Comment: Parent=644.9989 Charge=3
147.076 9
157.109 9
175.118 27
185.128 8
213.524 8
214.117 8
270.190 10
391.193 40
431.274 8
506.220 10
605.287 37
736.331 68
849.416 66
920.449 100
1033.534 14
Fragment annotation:
- y1-H2O, 157.109
- y1, 175.118
- int IA, 185.128
- b2, 270.190
- y3, 391.193
- y4, 506.220
- y5, 605.287
- y6, 736.331
- y7, 849.416
- y8, 920.449
- y9, 1033.534
Top candidate: RISGKDDQIALMVDSER 99%
Modifications: none
Chemical formula: C79H137N25O29S
Calculated mass: 1931.9735 Da
Mass error: +0.7 ppm
Matched intensity: 92%
Bond coverage: 9 of 16
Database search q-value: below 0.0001
Neutral mass: 1931.975 Da
Order not fixed by the main ion series: R1-I2, S3-Q8, S15-E16

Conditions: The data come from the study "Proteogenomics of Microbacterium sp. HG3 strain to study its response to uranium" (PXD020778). Species: Microbacterium sp. Digestion protease: trypsin. Note that the instrument was Q Exactive HF.